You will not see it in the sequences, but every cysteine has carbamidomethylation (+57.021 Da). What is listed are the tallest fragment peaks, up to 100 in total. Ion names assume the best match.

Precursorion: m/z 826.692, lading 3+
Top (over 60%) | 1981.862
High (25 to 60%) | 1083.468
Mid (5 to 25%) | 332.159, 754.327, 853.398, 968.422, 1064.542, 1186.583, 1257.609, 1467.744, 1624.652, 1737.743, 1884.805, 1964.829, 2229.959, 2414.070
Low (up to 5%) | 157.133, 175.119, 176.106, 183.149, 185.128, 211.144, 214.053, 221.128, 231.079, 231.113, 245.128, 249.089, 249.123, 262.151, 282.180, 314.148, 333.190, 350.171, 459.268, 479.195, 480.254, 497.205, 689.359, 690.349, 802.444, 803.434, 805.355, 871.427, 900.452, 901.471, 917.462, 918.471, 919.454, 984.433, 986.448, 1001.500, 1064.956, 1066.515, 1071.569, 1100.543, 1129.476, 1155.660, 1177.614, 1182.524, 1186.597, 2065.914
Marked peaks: 175.12 is y1, 221.13 is a2, 231.08 is int. TM[Oxidation]-H2O, 231.11 is b2-H2O, 245.13 is y2-NH3, 249.09 is int. TM[Oxidation], 249.12 is b2, 262.15 is y2, 332.16 is b3-H2O, 333.19 is y3, 350.17 is b3, 479.20 is b4-H2O, 480.25 is y4, 497.21 is b4, 754.33 is y6, 805.36 is parent-CH4SO+++, 853.40 is y7, 1064.96 is y17++, 1624.65 is y13, 1737.74 is y14, 1964.83 is y16-NH3, 1981.86 is y16, 2229.96 is y18
Best match: FTTM[Oxidation]PFLFCNVNDVCNFASR + a sodium ion in place of a proton (+21.982 Da) (site open)
Probability correct: 90%
Not ruled out: none
Protein match: Collagen alpha-3(IV) chain (COL4A3, Q01955)

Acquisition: Sample: Homo sapiens. Observational proteomic study comparing podocyte proteins in laser-microdissected glomeruli from kidney biopsies of adults with minimal change disease and primary focal segmental glomerulosclerosis against membranous nephropathy (proteinuric control) and time-zero kidney transplant biopsies (nonproteinuric control). Each case was processed and analysed separately by label-free LC-MS/MS. Sample details: material: kidney glomeruli (laser-microdissected, FFPE biopsy); clinical group: membranous nephropathy. Proteolysis was carried out with trypsin. The spectra were recorded on Q Exactive.